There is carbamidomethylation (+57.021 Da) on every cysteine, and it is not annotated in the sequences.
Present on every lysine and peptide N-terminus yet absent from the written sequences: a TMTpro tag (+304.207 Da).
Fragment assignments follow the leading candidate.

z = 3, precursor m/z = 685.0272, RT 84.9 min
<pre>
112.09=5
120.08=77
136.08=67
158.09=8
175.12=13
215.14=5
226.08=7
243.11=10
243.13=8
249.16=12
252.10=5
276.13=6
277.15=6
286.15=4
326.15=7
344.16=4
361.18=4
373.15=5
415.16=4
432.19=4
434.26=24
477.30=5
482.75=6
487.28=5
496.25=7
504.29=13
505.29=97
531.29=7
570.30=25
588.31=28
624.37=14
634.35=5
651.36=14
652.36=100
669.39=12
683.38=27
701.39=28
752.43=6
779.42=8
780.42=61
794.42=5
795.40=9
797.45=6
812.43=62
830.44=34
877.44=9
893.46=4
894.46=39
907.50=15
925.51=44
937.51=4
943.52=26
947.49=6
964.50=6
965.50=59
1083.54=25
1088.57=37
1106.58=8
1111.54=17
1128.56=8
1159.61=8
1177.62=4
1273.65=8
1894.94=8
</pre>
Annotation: nothing assigned
Peptide matches: unknown

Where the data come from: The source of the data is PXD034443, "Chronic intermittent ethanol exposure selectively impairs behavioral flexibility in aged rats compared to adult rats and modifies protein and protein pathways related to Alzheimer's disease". The sample material stems from Rattus norvegicus. Sample conditions: material: hippocampus; time: young adult (8 weeks old at start); tmt mix: ethanol gavage and water gavage rats; fraction: 24. Enzyme: trypsin. The mass spectrometer was Q Exactive HF.